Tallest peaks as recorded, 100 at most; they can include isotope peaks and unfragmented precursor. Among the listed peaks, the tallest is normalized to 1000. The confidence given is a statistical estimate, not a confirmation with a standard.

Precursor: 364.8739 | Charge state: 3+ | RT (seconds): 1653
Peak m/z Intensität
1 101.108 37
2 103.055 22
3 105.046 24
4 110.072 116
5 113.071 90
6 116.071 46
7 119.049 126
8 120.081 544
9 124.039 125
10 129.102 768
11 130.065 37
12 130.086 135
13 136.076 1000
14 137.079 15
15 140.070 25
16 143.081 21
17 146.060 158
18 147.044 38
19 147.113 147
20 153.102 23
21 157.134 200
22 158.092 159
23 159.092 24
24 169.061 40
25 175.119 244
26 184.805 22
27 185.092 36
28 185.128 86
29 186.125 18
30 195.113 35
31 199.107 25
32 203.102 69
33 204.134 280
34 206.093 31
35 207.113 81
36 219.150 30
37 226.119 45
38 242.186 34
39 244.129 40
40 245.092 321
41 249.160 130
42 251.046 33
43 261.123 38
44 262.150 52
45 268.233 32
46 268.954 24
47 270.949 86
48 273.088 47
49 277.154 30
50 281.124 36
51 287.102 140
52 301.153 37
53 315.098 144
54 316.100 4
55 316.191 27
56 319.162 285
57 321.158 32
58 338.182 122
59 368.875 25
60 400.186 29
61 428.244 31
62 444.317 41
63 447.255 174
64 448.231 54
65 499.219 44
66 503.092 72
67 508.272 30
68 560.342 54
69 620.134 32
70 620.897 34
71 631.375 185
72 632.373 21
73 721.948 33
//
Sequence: NAYIAIKDGK
P(correct): 95%
PTMs: none; Monoisotopic mass: 1091.5975 Da; Mass error: +2.2 ppm; Intensity explained: 46%; Bonds covered: 6 of 9; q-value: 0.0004; Stretches of unproven order: N1-I4
Ions assigned: 101.108 is immonium K, 129.102 is y1-H2O, 130.086 is y1-NH3, 136.076 is immonium Y, 137.079 is immonium Y M+1, 147.113 is y1, 158.092 is a2, 169.061 is b2-NH3, 186.125 is y2-H2O, 204.134 is y2, 301.153 is y3-H2O, 316.191 is y6²⁺, 319.162 is y3, 321.158 is a3, 447.255 is y4, 560.342 is y5, 631.375 is y6, 632.373 is y6 M+1

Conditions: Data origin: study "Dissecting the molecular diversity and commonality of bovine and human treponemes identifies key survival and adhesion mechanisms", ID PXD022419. Digestion of the proteins employed trypsin. Recorded on Q Exactive.